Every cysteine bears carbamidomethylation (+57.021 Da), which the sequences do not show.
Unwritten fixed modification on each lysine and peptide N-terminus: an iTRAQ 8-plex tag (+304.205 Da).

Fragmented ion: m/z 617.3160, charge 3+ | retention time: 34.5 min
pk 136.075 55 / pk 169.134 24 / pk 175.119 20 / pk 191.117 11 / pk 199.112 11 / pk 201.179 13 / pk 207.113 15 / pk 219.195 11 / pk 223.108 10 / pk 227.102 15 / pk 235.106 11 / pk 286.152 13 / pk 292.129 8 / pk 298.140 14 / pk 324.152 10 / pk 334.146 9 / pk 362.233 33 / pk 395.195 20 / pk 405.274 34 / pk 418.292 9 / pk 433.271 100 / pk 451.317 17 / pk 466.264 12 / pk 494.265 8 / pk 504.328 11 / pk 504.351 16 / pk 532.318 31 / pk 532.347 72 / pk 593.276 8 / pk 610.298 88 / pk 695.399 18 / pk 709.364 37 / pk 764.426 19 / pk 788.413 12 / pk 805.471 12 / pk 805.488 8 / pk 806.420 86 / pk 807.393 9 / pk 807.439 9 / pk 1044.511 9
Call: GAVYSFDPVGSYQR
Posterior probability: 99%
Competing matches: none
Mods: only the fixed ones | Molecular formula: C77[13C]7H124N21[15N]O25 | Monoisotopic mass: 1848.9313 Da | Error: -2.8 ppm | Protein's organism: Felis catus | Neutral mass: 1848.926 Da | Order not shown by the fragments: S5-D7, G10-Q13
Identified fragments: 175.12 y1; 610.30 y5; 709.36 y6; 806.42 y7; 362.23 b1; 433.27 b2; 532.35 b3; 695.40 b4; 1044.51 b7; 286.15 y2-NH3; 593.28 y5-NH3; 788.41 y7-H2O; 395.20 y7-NH3^2; 764.43 b5-H2O; 405.27 a2; 504.35 a3; 292.13 int(YQ); 136.08 Y immonium

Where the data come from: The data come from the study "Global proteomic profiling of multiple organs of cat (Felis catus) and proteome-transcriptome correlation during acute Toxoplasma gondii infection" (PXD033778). Species sampled: Felis catus. Recorded for this sample: time: 7 days post-infection. Digestion: trypsin. Instrument = TripleTOF 5600.